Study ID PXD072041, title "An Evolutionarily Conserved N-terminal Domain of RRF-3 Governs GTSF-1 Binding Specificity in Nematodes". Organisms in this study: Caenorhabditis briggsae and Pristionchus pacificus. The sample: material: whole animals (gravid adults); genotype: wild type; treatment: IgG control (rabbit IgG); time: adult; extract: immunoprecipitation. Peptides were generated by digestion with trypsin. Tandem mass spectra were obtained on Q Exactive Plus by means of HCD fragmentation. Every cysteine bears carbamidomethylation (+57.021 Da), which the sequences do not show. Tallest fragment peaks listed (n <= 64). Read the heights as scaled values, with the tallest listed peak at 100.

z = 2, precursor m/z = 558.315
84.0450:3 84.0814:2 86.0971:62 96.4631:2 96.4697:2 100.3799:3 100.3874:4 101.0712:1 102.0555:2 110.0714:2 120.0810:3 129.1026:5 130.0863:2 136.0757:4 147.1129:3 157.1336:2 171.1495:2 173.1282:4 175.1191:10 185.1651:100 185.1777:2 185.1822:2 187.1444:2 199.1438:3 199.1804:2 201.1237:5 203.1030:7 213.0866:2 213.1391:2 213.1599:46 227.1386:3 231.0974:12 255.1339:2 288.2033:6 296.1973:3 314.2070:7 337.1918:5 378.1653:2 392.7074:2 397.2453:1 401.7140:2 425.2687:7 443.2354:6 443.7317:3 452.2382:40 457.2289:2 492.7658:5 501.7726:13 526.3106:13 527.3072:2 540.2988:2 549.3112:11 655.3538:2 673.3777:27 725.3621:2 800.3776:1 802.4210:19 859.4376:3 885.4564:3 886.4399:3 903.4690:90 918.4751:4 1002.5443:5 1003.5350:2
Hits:
#1 LVTEFTHLR, tentative, 50%
#2 LVTEFTHIR, tentative, 50%
The sequence fits with Ile and with Leu.
Observed mass: 1114.615 Da
Peak annotations (first sequence):
84.0450 3 imm. E-H2O
84.0814 2 unknown
86.0971 62 imm. L/I
96.4631 2 unknown
96.4697 2 unknown
100.3799 3 unknown
100.3874 4 unknown
101.0712 1 unknown
102.0555 2 imm. E
110.0714 2 imm. H
120.0810 3 imm. F
129.1026 5 unknown
130.0863 2 unknown
136.0757 4 unknown
147.1129 3 unknown
157.1336 2 unknown
171.1495 2 unknown
173.1282 4 int. VT-CO
175.1191 10 y1
185.1651 100 a2
185.1777 2 unknown
185.1822 2 unknown
187.1444 2 unknown
199.1438 3 unknown
199.1804 2 unknown
201.1237 5 int. VT
203.1030 7 int. TE-CO
213.0866 2 int. TE-H2O
213.1391 2 unknown
213.1599 46 b2
227.1386 3 unknown
231.0974 12 int. TE
255.1339 2 unknown
288.2033 6 y2
296.1973 3 b3-H2O
314.2070 7 b3
337.1918 5 y5++
378.1653 2 int. TEF
392.7074 2 y6-H2O++
397.2453 1 unknown
401.7140 2 y6++
425.2687 7 unknown
443.2354 6 y7-H2O++
443.7317 3 unknown
452.2382 40 y7++
457.2289 2 unknown
492.7658 5 y8-H2O++
501.7726 13 y8++
526.3106 13 y4
527.3072 2 unknown
540.2988 2 unknown
549.3112 11 precursor-H2O++
655.3538 2 unknown
673.3777 27 y5
725.3621 2 unknown
800.3776 1 unknown
802.4210 19 y6
859.4376 3 unknown
885.4564 3 y7-H2O
886.4399 3 y7-NH3
903.4690 90 y7
918.4751 4 unknown
1002.5443 5 y8
1003.5350 2 unknown